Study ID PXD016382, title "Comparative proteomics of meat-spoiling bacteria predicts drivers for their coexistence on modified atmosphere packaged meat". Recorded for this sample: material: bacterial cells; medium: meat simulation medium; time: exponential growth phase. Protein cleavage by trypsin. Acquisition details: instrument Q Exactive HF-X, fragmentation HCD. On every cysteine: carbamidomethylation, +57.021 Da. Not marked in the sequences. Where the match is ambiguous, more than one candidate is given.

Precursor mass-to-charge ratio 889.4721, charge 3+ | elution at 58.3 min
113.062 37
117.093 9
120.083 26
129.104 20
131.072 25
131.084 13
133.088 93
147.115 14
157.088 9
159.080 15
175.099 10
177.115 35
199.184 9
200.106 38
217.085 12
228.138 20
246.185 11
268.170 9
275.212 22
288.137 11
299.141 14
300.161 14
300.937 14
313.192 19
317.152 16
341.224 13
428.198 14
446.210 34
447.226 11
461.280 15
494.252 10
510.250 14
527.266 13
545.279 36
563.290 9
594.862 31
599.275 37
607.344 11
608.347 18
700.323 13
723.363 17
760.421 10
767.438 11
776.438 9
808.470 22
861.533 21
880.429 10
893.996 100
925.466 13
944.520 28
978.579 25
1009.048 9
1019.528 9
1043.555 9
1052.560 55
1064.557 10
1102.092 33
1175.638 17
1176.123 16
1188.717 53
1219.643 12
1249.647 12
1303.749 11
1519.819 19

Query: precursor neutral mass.
Result 2665.394 Da; calc: (m/z − 1.00728) × 3.

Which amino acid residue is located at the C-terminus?
Residue: lysine (K).

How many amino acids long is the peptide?
The peptide is 26 residues long.

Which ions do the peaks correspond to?
120.083  F immonium
129.104  y1-H2O
131.084  a2
147.115  y1
159.080  b2
217.085  internal SE
268.170  internal PGI
275.212  y2
299.141  b4-H2O
300.161  internal IAD
317.152  b4
446.210  b5-H2O
461.280  y4
545.279  b6-H2O
563.290  b6
594.862  y11²⁺
599.275  internal PGISED
760.421  y14²⁺
808.470  y7
880.429  b9
893.996  y17²⁺
944.520  y18²⁺
978.579  y9
1009.048  y19²⁺
1043.555  y20-H2O²⁺
1052.560  y20²⁺
1102.092  y21²⁺
1175.638  y22²⁺
1188.717  y11
1303.749  y12
1519.819  y14

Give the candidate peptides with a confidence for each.
GTGTFVSETPGISEDPLGLSFIADKK [very high, 99%]